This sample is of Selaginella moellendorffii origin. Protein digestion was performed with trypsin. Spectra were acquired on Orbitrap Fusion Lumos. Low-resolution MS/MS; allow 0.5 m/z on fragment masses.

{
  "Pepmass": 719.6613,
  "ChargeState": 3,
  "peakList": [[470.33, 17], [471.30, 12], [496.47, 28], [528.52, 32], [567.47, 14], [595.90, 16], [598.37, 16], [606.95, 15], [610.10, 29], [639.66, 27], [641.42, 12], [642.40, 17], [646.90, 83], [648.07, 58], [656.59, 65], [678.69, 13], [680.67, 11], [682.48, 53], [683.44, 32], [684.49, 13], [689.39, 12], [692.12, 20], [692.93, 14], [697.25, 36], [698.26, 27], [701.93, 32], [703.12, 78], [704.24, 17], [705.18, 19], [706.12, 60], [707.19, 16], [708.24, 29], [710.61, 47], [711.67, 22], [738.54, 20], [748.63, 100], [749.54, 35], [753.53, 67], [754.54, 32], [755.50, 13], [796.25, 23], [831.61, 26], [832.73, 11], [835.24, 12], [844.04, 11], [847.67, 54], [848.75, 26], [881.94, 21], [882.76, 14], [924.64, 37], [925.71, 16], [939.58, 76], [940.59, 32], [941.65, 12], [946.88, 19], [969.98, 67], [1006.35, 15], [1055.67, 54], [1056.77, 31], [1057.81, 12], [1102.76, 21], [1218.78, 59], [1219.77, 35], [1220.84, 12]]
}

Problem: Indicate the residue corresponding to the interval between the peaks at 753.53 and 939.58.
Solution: Difference 186.05, in line with tryptophan (W) (residue mass 186.08).

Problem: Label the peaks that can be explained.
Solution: y4 496.47 | y5 567.47 | y6 682.48 | y7 753.53 | y8 939.58 | y9 1102.76 | y14^2 844.04 | b9 924.64 | b10 1055.67 | b10^2 528.52 | b11 1218.78 | b11^2 610.10 | b12^2 703.12 | b13^2 738.54 | b14^2 796.25 | b15^2 831.61 | b18^2 1006.35 | y7 iso1 754.54 | b9 iso1 925.71 | y8 iso1 940.59 | b10 iso1 1056.77 | b11 iso1 1219.77

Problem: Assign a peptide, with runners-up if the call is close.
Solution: SPATNPELNMYWADATM(ox)TK - almost certain, 99%